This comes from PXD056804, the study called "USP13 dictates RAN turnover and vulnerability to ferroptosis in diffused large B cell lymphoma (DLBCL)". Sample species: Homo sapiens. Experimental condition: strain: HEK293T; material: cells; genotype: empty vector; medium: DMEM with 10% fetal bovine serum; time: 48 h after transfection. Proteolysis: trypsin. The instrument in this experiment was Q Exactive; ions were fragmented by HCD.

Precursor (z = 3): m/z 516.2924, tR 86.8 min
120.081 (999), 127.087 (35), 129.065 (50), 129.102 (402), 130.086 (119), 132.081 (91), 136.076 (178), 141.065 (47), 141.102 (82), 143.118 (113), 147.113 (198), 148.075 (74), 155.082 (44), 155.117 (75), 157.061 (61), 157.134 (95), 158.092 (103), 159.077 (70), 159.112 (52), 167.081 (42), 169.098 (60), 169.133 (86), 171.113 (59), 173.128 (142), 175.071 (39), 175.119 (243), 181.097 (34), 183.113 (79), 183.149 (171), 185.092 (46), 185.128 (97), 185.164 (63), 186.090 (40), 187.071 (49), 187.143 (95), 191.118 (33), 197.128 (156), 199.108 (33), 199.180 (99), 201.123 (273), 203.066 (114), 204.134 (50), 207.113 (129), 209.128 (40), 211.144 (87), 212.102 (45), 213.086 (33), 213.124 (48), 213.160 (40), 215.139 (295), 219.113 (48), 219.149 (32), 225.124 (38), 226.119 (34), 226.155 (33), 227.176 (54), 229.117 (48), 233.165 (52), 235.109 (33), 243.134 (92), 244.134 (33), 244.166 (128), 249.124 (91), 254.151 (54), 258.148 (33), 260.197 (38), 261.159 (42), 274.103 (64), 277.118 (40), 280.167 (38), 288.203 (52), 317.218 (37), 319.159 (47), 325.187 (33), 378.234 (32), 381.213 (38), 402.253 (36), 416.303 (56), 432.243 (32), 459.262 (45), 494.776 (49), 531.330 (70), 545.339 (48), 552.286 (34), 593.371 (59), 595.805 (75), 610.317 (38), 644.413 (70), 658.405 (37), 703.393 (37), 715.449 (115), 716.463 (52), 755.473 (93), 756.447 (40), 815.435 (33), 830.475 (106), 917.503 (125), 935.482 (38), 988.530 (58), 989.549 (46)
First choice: MGTLLNTAISEVIGK
How sure: 70%
Neutral mass: 1545.855 Da
Matched peaks: y1-H2O 129.102; y1-NH3 130.086; y1 147.113; y3^2 159.112; y2 204.134; y3 317.218; y4 416.303; y9^2 459.262; y5 545.339; y9 917.503